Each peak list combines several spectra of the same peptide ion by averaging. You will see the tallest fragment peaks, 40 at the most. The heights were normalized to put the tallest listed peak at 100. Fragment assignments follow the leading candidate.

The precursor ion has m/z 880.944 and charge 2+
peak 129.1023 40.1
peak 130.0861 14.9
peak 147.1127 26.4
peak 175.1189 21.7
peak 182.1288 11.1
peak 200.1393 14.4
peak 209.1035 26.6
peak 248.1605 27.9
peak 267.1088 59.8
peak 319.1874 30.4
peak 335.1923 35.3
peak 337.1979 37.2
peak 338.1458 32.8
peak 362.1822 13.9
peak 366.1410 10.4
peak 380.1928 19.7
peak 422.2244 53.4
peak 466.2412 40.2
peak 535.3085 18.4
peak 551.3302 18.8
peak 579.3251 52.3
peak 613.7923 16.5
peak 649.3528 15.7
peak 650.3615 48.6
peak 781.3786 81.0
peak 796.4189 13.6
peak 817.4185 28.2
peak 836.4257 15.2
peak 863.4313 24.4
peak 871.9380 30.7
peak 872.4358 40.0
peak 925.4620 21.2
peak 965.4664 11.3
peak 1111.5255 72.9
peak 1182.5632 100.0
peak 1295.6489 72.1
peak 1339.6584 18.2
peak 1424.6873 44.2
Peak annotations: 147.1127 y1 +K | 248.1605 y2 +T | 335.1923 y3 +S | 422.2244 y4 +S | 535.3085 y5 +L | 649.3528 y6 +N | 796.4189 y7 +F | 925.4620 y8 +E | 1111.5255 y10 +GE | 1182.5632 y11 +A | 1295.6489 y12 +I | 1424.6873 y13 +E | 781.3786 y14++ +H | 200.1393 b2 +KA | 337.1979 b3 +H | 466.2412 b4 +E | 579.3251 b5 +I | 650.3615 b6 +A | 836.4257 b8 +GE | 965.4664 b9 +E | 613.7923 b11++ +FN | 1339.6584 b12 +L | 129.1023 y1-H2O | 130.0861 y1-NH3 | 182.1288 b2-H2O | 319.1874 b3-H2O | 551.3302 a5 | 871.9380 p-H2O++ | 872.4358 p-NH3++ | 209.1035 internal AH | 267.1088 internal HE | 338.1458 internal AHE | 362.1822 internal HEI-H2O | 380.1928 internal HEI
Sequence: KAHEIAGEEFNLSSTK - secure
Elemental formula: C76H121N21O27 | Source protein: DNA polymerase I (polA, P00582) | Position in protein: 569-584 | Species: Escherichia coli | Stretches of unproven order: K1-A2, G7-E8

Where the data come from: The sample analysed here came from Escherichia coli. Fragment ions were generated by HCD.